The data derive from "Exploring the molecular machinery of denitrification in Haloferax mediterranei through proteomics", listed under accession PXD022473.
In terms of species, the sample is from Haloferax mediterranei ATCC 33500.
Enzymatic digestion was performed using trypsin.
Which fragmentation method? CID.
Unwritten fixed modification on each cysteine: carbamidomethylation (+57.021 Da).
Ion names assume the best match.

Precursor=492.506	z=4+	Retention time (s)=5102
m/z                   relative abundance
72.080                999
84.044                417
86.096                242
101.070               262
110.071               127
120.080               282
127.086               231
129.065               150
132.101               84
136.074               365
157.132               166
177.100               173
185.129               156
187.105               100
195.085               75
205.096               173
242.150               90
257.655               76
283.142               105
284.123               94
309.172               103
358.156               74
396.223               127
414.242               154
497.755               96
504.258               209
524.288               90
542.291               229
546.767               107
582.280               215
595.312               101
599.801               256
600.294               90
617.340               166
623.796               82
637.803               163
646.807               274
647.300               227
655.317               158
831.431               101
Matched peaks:
* 504.26 = y4
* 617.34 = y5
* 309.17 = y5 2+
* 831.43 = y7
* 497.76 = y8 2+
* 599.80 = y10 2+
* 414.24 = b3
* 542.29 = b4
* 655.32 = y11-NH3 2+
* 283.14 = b2-H2O
* 284.12 = b2-NH3
* 396.22 = b3-H2O
* 524.29 = b4-H2O
* 205.10 = int(GF)
* 242.15 = int(LQ)
* 72.08 = imm. V
* 84.04 = imm. E-H2O
* 86.10 = imm. L/I
* 101.07 = imm. Q
* 110.07 = imm. H
* 120.08 = imm. F
* 136.07 = imm. Y
Suggested sequence: [+43.0058]-EKLQVQGFYDVLGHYK
Certainty: unlikely, 25%
Next best: EK[+43.0058]LQVQGFYDVLGHYK (unlikely, 15%)